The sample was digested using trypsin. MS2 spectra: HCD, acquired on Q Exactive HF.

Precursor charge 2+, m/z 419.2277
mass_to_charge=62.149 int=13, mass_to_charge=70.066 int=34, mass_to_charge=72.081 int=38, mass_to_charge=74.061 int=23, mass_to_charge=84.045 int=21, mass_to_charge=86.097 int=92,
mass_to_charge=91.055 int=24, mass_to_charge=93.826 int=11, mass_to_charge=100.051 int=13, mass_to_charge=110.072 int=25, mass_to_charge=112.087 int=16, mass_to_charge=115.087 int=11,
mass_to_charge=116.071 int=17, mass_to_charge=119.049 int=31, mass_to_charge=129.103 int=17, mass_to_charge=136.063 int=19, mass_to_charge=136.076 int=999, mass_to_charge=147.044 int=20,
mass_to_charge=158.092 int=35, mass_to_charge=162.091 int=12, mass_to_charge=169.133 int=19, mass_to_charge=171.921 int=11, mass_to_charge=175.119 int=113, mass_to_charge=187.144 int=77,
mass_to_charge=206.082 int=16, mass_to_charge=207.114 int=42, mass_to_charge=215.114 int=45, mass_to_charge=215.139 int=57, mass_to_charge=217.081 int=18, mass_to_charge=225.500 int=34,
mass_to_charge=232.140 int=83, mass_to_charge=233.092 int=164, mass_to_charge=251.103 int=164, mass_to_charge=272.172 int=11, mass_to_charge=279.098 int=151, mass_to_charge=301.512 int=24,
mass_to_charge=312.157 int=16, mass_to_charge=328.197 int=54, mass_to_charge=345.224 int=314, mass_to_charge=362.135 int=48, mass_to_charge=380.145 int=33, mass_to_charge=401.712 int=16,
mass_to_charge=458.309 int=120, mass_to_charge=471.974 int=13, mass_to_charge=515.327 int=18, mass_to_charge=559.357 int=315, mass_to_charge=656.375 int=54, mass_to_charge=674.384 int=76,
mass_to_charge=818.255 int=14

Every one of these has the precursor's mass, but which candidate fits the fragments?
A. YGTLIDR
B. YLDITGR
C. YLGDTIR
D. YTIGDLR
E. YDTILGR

Which one? E, YDTILGR.

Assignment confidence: 99%
What each peak is:
- 74.061: Imm-T
- 86.097: Imm-L/I
- 112.087: Imm-R-NH3
- 136.076: Imm-Y
- 158.092: y1-NH3
- 175.119: y1
- 187.144: int(TI-CO)
- 215.114: y2-NH3
- 215.139: int(TI)
- 217.081: int(DT)
- 232.140: y2
- 251.103: a2
- 279.098: b2
- 328.197: y3-NH3
- 345.224: y3
- 362.135: b3-H2O
- 380.145: b3
- 458.309: y4
- 559.357: y5
- 656.375: y6-H2O
- 674.384: y6